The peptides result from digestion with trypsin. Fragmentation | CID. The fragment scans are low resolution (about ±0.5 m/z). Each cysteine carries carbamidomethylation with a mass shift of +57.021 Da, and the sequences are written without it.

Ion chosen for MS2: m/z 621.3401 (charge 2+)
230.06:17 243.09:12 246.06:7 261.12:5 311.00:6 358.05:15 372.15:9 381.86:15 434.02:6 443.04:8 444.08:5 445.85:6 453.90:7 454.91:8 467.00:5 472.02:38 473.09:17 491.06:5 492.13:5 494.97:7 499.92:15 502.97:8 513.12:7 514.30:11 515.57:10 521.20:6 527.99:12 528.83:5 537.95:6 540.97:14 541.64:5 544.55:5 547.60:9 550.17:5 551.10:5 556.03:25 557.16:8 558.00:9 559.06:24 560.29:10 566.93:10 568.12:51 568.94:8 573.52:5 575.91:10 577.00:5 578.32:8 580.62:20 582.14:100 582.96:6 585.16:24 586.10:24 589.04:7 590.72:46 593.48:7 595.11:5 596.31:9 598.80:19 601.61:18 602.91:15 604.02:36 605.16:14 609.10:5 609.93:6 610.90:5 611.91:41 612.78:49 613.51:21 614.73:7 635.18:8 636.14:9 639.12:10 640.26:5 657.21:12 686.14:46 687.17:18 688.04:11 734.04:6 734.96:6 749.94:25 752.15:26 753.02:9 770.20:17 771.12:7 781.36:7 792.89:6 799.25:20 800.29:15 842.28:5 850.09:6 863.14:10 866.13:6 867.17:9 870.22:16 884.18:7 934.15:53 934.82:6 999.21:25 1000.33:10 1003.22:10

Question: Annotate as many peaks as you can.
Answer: [(358.05, "y3"), (472.02, "y4"), (585.16, "y5"), (686.14, "y6"), (799.25, "y7"), (870.22, "y8"), (999.21, "y9"), (443.04, "b4"), (556.03, "b5"), (657.21, "b6"), (770.20, "b7"), (884.18, "b8"), (568.12, "y5-NH3"), (639.12, "b6-H2O"), (752.15, "b7-H2O"), (611.91, "p-H2O 2+"), (557.16, "b5 isotope"), (568.94, "y5-NH3 isotope"), (640.26, "b6-H2O isotope"), (687.17, "y6 isotope"), (753.02, "b7-H2O isotope"), (771.12, "b7 isotope"), (1000.33, "y9 isotope")]

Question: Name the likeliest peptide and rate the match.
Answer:
1. LEEALTINPNK (99%)

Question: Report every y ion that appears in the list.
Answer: y3, y4, y5, y6, y7, y8 and y9.

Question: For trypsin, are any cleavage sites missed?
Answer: Zero missed sites.

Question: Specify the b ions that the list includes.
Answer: b4, b5, b6, b7 and b8.

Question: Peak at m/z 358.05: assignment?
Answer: The identity of the m/z 358.05 peak is y3: the last 3 residues (PNK), charge 1+.